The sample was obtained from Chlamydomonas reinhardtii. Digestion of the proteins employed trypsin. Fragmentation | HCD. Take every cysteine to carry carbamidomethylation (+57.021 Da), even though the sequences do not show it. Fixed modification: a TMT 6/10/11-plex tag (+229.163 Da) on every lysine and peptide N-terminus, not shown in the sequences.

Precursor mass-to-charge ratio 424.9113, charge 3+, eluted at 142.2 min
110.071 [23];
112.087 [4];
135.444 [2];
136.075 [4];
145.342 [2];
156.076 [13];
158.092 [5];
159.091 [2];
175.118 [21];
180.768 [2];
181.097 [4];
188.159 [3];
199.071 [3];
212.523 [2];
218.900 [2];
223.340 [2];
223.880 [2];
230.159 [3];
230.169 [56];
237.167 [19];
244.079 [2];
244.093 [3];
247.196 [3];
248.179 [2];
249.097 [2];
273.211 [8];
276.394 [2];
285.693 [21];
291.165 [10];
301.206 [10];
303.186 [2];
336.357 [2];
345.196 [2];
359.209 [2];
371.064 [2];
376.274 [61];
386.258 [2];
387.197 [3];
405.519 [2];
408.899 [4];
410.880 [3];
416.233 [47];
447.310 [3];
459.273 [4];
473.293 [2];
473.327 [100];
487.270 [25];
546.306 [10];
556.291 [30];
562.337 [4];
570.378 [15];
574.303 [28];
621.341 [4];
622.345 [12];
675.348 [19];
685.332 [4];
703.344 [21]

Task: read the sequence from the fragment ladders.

The precursor has m/z 424.9113 and charge 3+, which gives a neutral mass of 1271.712 Da.

y fragments, read from the C-terminus, starting with one water and one proton (19.018):
y1 376.274: +357.256 = K(+229.16)
y2 473.327: +97.053 = P
y3 570.378: +97.051 = P
Gap from the last y ion to MH+: 702.34 = a stretch that the mass alone does not identify

For the b series, read from the N-terminus and start from a proton (1.007):
b1 301.206: +300.199 = A with the terminal +229.16
b2 416.233: +115.027 = D
b3 487.270: +71.037 = A
b4 574.303: +87.033 = S
b5 703.344: +129.041 = E
The last b ion falls 551.36 short of MH+ minus water, which corresponds to a stretch that the mass alone does not identify

Answer: the peptide is ADASEPPK, with calculated mass 1271.713 Da.

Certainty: almost certain
Fragment ions:
230.169 → tag ion
237.167 → y2++
273.211 → a1
285.693 → y3++
301.206 → b1
376.274 → y1
416.233 → b2
459.273 → a3
473.327 → y2
487.270 → b3
546.306 → a4
556.291 → b4-H2O
570.378 → y3
574.303 → b4
675.348 → a5
685.332 → b5-H2O
703.344 → b5